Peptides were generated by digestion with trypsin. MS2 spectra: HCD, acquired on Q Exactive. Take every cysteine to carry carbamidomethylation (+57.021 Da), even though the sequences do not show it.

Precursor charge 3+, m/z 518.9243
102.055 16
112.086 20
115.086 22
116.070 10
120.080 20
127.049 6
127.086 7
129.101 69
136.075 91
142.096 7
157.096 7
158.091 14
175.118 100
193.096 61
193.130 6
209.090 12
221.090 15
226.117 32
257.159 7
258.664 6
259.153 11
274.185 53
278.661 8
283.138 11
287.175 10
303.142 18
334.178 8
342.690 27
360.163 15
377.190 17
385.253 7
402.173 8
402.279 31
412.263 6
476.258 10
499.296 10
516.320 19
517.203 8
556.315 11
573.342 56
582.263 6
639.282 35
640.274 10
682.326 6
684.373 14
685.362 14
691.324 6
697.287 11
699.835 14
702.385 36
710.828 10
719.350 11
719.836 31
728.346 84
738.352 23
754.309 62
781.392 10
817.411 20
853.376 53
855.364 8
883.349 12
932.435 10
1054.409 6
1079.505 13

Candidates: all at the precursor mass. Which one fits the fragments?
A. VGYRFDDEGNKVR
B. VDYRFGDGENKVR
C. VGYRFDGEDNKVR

Chosen: A (VGYRFDDEGNKVR).

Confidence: 99%
Identified fragments:
- 102.055: imm(E)
- 112.086: imm(R-NH3)
- 120.080: imm(F)
- 129.101: a_2
- 136.075: imm(Y)
- 157.096: b_2
- 158.091: y_1-NH3
- 175.118: y_1
- 193.096: int GY-CO
- 193.130: y_3-NH3(2+)
- 221.090: int GY
- 257.159: y_2-NH3
- 258.664: y_4(2+)
- 274.185: y_2
- 278.661: y_5-NH3(2+)
- 287.175: y_5(2+)
- 342.690: y_6-H2O(2+)
- 377.190: int GYR
- 385.253: y_3-NH3
- 402.279: y_3
- 476.258: b_4
- 499.296: y_4-NH3
- 516.320: y_4
- 556.315: y_5-NH3
- 573.342: y_5
- 582.263: int YRFD
- 684.373: y_6-H2O
- 685.362: y_6-NH3
- 691.324: y_11-NH3(2+)
- 699.835: y_11(2+)
- 702.385: y_6
- 719.836: y_12-NH3(2+)
- 728.346: y_12(2+)
- 738.352: b_6
- 817.411: y_7
- 853.376: b_7
- 932.435: y_8
- 1079.505: y_9